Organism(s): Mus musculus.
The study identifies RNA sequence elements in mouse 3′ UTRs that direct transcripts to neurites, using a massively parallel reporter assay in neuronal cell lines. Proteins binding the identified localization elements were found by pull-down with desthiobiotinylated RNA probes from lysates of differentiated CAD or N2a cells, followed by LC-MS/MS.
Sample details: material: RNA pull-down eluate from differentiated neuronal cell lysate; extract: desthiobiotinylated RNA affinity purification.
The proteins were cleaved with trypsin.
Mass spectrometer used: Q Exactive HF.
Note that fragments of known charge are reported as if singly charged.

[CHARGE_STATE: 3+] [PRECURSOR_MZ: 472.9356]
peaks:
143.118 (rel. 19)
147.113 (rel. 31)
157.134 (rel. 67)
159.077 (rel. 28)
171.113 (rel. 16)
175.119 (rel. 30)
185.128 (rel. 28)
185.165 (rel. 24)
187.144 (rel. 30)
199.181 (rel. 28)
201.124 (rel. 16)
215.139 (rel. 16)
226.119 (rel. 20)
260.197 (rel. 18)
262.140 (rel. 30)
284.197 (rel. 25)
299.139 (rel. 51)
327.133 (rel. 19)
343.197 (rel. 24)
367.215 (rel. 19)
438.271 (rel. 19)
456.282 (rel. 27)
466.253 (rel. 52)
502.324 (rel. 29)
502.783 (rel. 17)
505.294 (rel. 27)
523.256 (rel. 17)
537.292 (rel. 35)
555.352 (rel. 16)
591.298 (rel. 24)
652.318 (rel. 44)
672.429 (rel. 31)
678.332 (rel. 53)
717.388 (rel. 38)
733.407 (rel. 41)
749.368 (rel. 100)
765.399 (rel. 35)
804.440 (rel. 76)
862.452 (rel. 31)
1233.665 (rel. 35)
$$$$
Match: ATAVLVIASTEVDK (prob. 99%)
Calculated monoisotopic mass: 1415.7872 Da | Error: -1.5 ppm | Cleavages seen: 8 of 13 | From protein: Eukaryotic translation initiation factor 2A (Eif2a, Q8BJW6) | Protein positions: 232-245 | Species: Mus musculus | Precursor neutral mass: 1415.785 Da
Fragment annotation: y7 (749.368), y6 (678.332), y1 (147.113), y8 (862.452), y2 (262.140), b5 (456.282), AVL internal (284.197), b4 (343.197), y5 (591.298), b3-H2O (226.119), b5-H2O (438.271), b6 (555.352)